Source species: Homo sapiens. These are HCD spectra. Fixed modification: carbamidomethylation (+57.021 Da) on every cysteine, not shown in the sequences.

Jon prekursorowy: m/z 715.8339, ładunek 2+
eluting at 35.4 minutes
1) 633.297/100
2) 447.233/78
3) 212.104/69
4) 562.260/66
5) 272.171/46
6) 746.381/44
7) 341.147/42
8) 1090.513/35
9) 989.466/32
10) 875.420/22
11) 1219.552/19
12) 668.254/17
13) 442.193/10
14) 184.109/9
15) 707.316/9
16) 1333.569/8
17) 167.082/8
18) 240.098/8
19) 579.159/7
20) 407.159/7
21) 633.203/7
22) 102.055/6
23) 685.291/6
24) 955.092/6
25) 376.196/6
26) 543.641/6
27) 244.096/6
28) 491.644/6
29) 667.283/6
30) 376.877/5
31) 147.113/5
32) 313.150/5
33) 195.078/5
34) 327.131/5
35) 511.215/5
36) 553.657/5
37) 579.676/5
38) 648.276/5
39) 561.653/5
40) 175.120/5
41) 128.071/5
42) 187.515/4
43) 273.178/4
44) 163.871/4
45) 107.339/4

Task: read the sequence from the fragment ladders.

Neutral precursor mass: 1429.653 Da, from m/z 715.8339 at charge 2+.

From a start of water plus a proton (19.018), the y ions read from the C-terminal end:
y1 175.120: +156.102 = R
y3 376.196: +201.076 = a gap that may be N + S (this step gives no order)
y4 447.233: +71.037 = A
y5 562.260: +115.027 = a mass that would fit D
y6 633.297: +71.037 = A
y7 746.381: +113.084 = L/I
y8 875.420: +129.039 = E
y9 989.466: +114.046 = N
y10 1090.513: +101.047 = T
y11 1219.552: +129.039 = E
Last y -> MH+ (whole peptide): 211.11 = a gap that may be N + P (this step gives no order)

Take a proton (1.007) as the start and read the b series from the N-terminus:
b2 212.104: +211.097 = a gap that may be N + P (this step gives no order)
b3 341.147: +129.043 = E
b4 442.193: +101.046 = T

Putting the steps together: {211.097}ETNELA{115.027}A{201.076}R. This is not a full sequence. Each L may be isoleucine.

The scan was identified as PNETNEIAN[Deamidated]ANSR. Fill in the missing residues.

PN weighs 211.096, for the gap of 211.097.
N[Deamidated] weighs 115.027, for the gap of 115.027.
NS weighs 201.075, for the gap of 201.076.
Its calculated mass is 1429.643 Da, and the precursor gives 1429.653.

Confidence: almost certain, 99%
Fragment annotation: immonium E 102.055; y1 175.120; a2 184.109; b2-NH3 195.078; b2 212.104; internal NE 244.096; a3 313.150; b3 341.147; y3 376.196; b4 442.193; y4 447.233; y5 562.260; y6 633.297; b6-NH3 668.254; prec-NH3++ 707.316; y7 746.381; y8 875.420; y9 989.466; y10 1090.513; y11 1219.552